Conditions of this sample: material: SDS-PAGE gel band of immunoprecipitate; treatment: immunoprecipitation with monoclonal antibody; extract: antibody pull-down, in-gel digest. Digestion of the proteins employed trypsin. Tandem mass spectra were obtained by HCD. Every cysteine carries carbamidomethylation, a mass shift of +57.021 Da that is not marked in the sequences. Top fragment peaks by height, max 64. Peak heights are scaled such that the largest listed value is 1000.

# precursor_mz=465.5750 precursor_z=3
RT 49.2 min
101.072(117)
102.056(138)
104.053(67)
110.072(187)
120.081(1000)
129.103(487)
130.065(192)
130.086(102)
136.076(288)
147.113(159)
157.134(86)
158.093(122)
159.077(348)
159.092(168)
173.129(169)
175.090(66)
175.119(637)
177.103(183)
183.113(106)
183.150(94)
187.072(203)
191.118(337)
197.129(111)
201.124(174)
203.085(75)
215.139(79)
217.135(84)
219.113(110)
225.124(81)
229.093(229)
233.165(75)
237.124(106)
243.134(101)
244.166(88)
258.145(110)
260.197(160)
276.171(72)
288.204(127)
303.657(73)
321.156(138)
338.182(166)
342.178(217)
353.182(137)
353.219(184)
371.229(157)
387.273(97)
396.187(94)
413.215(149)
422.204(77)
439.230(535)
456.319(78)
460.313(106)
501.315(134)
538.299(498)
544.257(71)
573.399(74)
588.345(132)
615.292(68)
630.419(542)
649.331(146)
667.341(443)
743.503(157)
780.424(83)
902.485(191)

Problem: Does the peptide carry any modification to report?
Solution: Negative.

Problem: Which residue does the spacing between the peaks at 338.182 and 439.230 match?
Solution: With a residue mass of 101.048, threonine (T) matches the gap of 101.048.

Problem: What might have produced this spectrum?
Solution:
1) NNIAMALEVTYR 0.99

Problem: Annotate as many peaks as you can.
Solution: 102.06 E immonium, 104.05 M immonium, 136.08 Y immonium, 158.09 y1-NH3, 175.12 y1, 229.09 b2, 321.16 y2-NH3, 338.18 y2, 342.18 b3, 396.19 b4-NH3, 413.22 b4, 422.20 y3-NH3, 439.23 y3, 538.30 y4, 544.26 b5, 615.29 b6, 649.33 y5-H2O, 667.34 y5, 780.42 y6

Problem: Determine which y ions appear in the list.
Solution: y1, y2, y3, y4, y5 and y6.